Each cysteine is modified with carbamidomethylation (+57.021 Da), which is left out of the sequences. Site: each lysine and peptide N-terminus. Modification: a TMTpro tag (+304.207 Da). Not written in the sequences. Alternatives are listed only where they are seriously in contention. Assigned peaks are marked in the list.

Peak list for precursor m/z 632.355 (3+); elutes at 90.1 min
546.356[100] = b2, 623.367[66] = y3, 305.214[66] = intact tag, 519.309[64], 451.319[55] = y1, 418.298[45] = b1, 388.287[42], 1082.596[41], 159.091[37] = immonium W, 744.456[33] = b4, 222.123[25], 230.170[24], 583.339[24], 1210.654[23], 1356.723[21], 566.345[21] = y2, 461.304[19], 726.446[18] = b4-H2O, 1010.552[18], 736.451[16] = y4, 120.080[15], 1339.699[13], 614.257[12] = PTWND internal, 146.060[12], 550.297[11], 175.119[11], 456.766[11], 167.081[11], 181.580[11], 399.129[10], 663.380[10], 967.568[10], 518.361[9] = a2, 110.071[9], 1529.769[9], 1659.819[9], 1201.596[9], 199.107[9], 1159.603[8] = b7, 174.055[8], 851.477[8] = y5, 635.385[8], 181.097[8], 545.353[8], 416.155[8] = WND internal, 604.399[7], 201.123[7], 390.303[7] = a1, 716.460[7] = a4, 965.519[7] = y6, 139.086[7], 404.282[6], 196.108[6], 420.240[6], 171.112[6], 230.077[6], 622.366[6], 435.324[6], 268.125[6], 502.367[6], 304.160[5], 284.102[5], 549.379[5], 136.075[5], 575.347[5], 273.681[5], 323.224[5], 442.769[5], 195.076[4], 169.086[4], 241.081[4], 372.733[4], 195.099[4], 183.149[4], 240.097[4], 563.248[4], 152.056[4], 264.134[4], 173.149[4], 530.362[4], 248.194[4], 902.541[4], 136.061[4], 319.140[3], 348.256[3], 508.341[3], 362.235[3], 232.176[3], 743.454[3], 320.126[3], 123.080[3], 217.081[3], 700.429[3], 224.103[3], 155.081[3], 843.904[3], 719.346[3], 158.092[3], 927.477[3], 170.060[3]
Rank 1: LQPTWNDLGDK
Est. probability: 99%
Theoretical neutral mass: 1894.0446 Da | Explained intensity: 42% | Cleavages seen: 9 of 10 | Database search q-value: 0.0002 | Protein: Thioredoxin domain-containing protein 5 (Txndc5, Q91W90) | Species: Mus musculus | Neutral mass: 1894.043 Da

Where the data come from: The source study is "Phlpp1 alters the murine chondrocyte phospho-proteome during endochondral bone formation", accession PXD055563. Species sampled: Mus musculus. Experimental condition: material: chondrocytes; extract: phosphopeptide enriched (Fe-NTA); fraction: 08. The proteins had been digested by trypsin. Measurements were performed with Orbitrap Fusion Lumos as the instrument.